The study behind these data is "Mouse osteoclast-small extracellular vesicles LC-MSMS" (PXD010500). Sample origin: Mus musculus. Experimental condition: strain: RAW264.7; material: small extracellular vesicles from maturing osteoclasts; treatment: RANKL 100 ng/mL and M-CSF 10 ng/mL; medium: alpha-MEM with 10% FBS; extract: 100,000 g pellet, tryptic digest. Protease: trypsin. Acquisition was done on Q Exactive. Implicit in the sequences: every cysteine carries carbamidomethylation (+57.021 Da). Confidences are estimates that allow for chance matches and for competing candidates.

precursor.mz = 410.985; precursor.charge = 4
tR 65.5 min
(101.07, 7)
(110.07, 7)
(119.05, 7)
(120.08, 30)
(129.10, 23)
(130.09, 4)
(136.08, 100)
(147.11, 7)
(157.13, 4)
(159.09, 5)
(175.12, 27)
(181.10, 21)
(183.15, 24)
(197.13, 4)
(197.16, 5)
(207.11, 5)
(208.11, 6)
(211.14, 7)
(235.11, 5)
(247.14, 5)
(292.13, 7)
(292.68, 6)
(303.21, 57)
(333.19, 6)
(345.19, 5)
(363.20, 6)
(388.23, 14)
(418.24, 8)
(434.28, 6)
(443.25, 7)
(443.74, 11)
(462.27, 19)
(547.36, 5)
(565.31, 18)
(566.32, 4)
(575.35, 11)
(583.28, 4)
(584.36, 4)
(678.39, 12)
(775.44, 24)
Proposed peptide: KYAVLYQPLFDKR (0.99)
Formula: C79H121N19O19 | Monoisotopic mass: 1639.9086 Da | Share of listed intensity explained: 76% | Bonds covered: 9 of 12 | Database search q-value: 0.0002 | Source protein: Nucleosome assembly protein 1-like 1 (Nap1l1, P28656) | Position in protein: 105-117 | Stretches of unproven order: K1-A3, Y6-Q7
Marked peaks:
101.07	Imm-Q
120.08	Imm-F
136.08	Imm-Y
175.12	y1
183.15	int(PL-CO)
207.11	int(YA-CO)
211.14	int(PL)
235.11	int(YA)
292.13	int(YQ)
303.21	y2
345.19	b3-H2O
363.20	b3
388.23	y6++
418.24	y3
434.28	a4
443.25	y7-H2O++
443.74	y7-NH3++
462.27	b4
565.31	y4
575.35	b5
678.39	y5
775.44	y6